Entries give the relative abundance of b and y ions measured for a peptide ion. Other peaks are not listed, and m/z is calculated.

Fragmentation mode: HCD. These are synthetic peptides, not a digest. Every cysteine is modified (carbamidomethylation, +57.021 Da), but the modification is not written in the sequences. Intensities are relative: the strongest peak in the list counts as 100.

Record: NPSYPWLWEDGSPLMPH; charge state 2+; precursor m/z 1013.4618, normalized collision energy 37
156.077 45 y_1+
212.103 57 b_2+
253.130 100 y_2+
299.135 13 b_3+
384.170 10 y_3+
462.198 1 b_4+
594.307 19 y_5+
641.300 2 y_11++
681.339 2 y_6+
738.360 7 y_7+
853.387 6 y_8+
982.430 4 y_9+
1168.509 7 y_10+
1281.593 4 y_11+
1564.725 6 y_13+

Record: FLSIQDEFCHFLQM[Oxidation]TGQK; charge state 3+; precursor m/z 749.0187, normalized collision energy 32
147.113 7 y_1+
261.160 50 b_2+
275.171 4 y_2+
332.193 15 y_3+
348.192 22 b_3+
433.241 14 y_4+
553.277 5 y_9++
580.276 12 y_5+
633.292 9 y_10++
706.826 11 y_11++
708.334 14 y_6+
771.347 13 y_12++
821.419 19 y_7+
828.861 30 y_13++
833.390 1 b_13++
892.890 29 y_14++
949.432 19 y_15++
968.487 18 y_8+
992.948 100 y_16++
1049.490 9 y_17++
1105.546 11 y_9+
1265.577 10 y_10+
1277.562 8 b_10+
1412.645 6 y_11+
1541.688 2 y_12+
1656.714 3 y_13+

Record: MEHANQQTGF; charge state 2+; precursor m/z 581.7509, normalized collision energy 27
166.086 100 y_1+
223.108 87 y_2+
324.155 40 y_3+
711.288 41 b_6+
839.346 73 b_7+
940.394 45 b_8+
997.416 39 b_9+

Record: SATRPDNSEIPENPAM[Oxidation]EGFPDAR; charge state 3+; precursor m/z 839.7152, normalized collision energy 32
159.076 3 b_2+
175.119 9 y_1+
246.156 59 y_2+
416.225 7 b_4+
458.236 29 y_4+
469.705 4 y_8++
479.715 8 b_9++
553.750 31 y_10++
605.304 9 y_5+
610.772 6 y_11++
628.305 13 b_6+
662.326 29 y_6+
723.820 21 y_13++
742.348 4 b_7+
791.368 25 y_7+
829.380 9 b_8+
938.404 22 y_8+
958.422 100 b_9+
1009.441 10 y_9+
1071.506 79 b_10+
1106.494 30 y_10+
1220.536 7 y_11+
1297.602 14 b_12+
1411.645 27 b_13+
1446.632 16 y_13+
1579.735 4 b_15+

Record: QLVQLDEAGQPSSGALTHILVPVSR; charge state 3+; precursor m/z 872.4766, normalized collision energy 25
175.119 10 y_1+
242.150 100 b_2+
341.218 35 b_3+
458.272 51 y_4+
460.787 3 y_8++
469.277 10 b_4+
511.311 5 y_9++
557.341 10 y_5+
582.361 23 b_5+
670.425 10 y_6+
697.388 5 b_6+
767.441 63 y_15++
783.509 4 y_7+
826.430 11 b_7+
831.470 5 y_16++
859.981 32 y_17++
895.500 23 y_18++
897.468 8 b_8+
960.021 15 y_19++
1017.534 71 y_20++
1021.615 7 y_9+
1074.076 26 y_21++
1079.579 7 b_21++
1082.548 28 b_10+
1138.106 11 y_22++
1187.640 31 y_23++

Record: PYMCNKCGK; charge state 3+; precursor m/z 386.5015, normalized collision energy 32
147.113 100 y_1+
204.134 68 y_2+
261.123 54 b_2+
392.164 47 b_3+
897.374 29 y_7+

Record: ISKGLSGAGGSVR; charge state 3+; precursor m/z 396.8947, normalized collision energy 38
175.119 35 y_1+
181.113 4 y_3++
201.123 5 b_2+
209.624 1 y_4++
274.187 14 y_2+
361.219 17 y_3+
386.240 5 b_4+
418.241 26 y_4+
475.262 100 y_5+
494.780 2 y_11++
538.296 1 y_12++
546.299 14 y_6+
603.321 25 y_7+
643.377 3 b_7+
690.353 29 y_8+
803.437 6 y_9+
860.458 37 y_10+

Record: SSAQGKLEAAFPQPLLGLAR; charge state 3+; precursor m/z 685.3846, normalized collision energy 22
175.071 1 b_2+
175.119 1 y_1+
246.156 1 y_2+
359.240 1 y_3+
370.245 13 y_7++
374.167 2 b_4+
416.262 5 y_4+
431.188 1 b_5+
434.274 1 y_8++
436.727 4 b_9++
472.246 17 b_10++
482.801 100 y_9++
529.346 3 y_5+
545.780 13 b_11++
556.335 14 y_10++
559.283 1 b_6+
594.306 3 b_12++
627.372 1 y_12++
642.430 1 y_6+
658.336 5 b_13++
672.367 1 b_7+
706.862 1 b_14++
739.482 56 y_7+
763.404 1 b_15++
801.410 2 b_8+
819.946 1 b_16++
840.993 2 y_16++
848.457 1 b_17++
867.541 6 y_8+
872.447 3 b_9+
904.999 1 b_18++
905.023 1 y_17++
940.517 1 b_19++
940.541 1 y_18++
943.484 28 b_10+
964.594 52 y_9+
1090.553 53 b_11+
1111.662 2 y_10+
1182.699 1 y_11+
1315.664 4 b_13+

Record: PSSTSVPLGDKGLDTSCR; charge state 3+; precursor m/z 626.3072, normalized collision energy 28
175.119 2 y_1+
185.092 20 b_2+
272.124 5 b_3+
373.172 4 b_4+
422.182 1 y_3+
460.204 4 b_5+
468.732 6 y_8++
523.229 15 y_4+
526.245 2 y_9++
554.756 6 y_10++
559.272 8 b_6+
563.791 1 b_12++
611.298 3 y_11++
638.256 7 y_5+
659.825 100 y_12++
677.846 3 b_14++
709.359 15 y_13++
751.340 4 y_6+
752.875 18 y_14++
803.399 18 y_15++
808.362 19 y_7+
846.915 58 y_16++
851.901 1 b_17++
890.431 56 y_17++
936.457 4 y_8+
941.457 2 b_10+
1051.484 2 y_9+
1108.505 4 y_10+
1221.589 1 y_11+
1318.642 11 y_12+

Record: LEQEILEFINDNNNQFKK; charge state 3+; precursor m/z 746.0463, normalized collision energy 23
147.113 2 y_1+
243.134 69 b_2+
275.208 2 y_2+
371.193 21 b_3+
422.276 1 y_3+
446.735 3 y_7++
500.235 19 b_4+
504.249 1 y_8++
561.270 5 y_9++
613.319 16 b_5+
617.812 7 y_10++
664.378 1 y_5+
691.347 20 y_11++
726.403 6 b_6+
755.868 37 y_12++
812.410 68 y_13++
855.446 2 b_7+
868.952 37 y_14++
892.464 3 y_7+
933.473 48 y_15++
997.503 100 y_16++
1002.514 2 b_8+
1007.490 1 y_8+
1062.024 15 y_17++
1121.533 3 y_9+
1234.617 1 y_10+
1381.686 1 y_11+

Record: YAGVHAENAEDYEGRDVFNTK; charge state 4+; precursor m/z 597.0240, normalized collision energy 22
147.113 1 y_1+
235.108 20 b_2+
248.160 1 y_2+
264.632 1 b_5++
292.129 1 b_3+
300.150 1 b_6++
364.672 2 b_7++
410.203 1 y_10+++
421.693 3 b_8++
448.546 1 y_11+++
457.212 5 b_9++
468.749 5 y_8++
509.272 1 y_4+
515.239 2 y_13+++
521.733 5 b_10++
528.257 1 b_5+
533.270 2 y_9++
579.247 5 b_11++
599.294 1 b_6+
614.801 12 y_10++
619.947 1 y_16+++
665.633 8 y_17+++
672.315 24 y_11++
698.656 2 y_18+++
713.312 1 b_19+++
717.663 100 y_19+++
728.336 2 b_7+
736.836 19 y_12++
741.342 63 y_20+++
772.355 6 y_13++
829.376 5 y_14++
842.379 3 b_8+
893.898 2 y_15++
913.416 3 b_9+
929.416 3 y_16++
1157.486 1 b_11+

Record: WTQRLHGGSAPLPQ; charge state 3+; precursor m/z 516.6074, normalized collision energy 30
147.076 19 y_1+
244.129 100 y_2+
288.134 1 b_2+
357.213 1 y_3+
411.722 1 b_6++
440.233 2 b_7++
454.266 1 y_4+
468.744 3 b_8++
512.260 12 b_9++
547.778 59 b_10++
572.294 1 b_4+
596.305 25 b_11++
612.335 1 y_6+
630.844 2 y_12++
652.847 26 b_12++
685.378 5 b_5+
701.373 2 b_13++
822.437 3 b_6+
879.458 1 b_7+
936.480 1 b_8+
1023.512 1 b_9+
1094.549 7 b_10+

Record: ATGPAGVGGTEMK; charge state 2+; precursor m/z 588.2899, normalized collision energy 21
147.113 4 y_1+
173.092 10 b_2+
278.153 6 y_2+
398.203 7 b_5+
455.225 3 b_6+
473.737 37 y_10++
502.247 100 y_11++
552.771 15 y_12++
554.293 11 b_7+
565.265 6 y_5+
611.315 1 b_8+
622.286 36 y_6+
721.355 8 y_7+
778.376 25 y_8+
849.413 4 y_9+
898.427 4 b_11+
946.466 8 y_10+
1003.488 17 y_11+
1029.467 2 b_12+

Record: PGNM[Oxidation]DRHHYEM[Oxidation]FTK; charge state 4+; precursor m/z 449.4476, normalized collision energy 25
147.113 28 y_1+
155.081 5 b_2+
248.160 7 y_2+
321.140 13 b_8+++
375.495 14 b_9+++
395.229 5 y_3+
412.677 34 b_7++
418.509 21 b_10+++
422.201 11 y_9+++
467.521 34 b_11+++
481.206 53 b_8++
486.218 32 y_7++
516.543 8 b_12+++
531.187 5 b_5+
542.264 15 y_4+
547.570 13 y_12+++
550.226 12 b_13+++
562.738 4 b_9++
566.577 100 y_13+++
627.259 10 b_10++
671.307 28 y_5+
700.777 28 b_11++
774.311 12 b_12++
824.347 6 b_7+
834.370 11 y_6+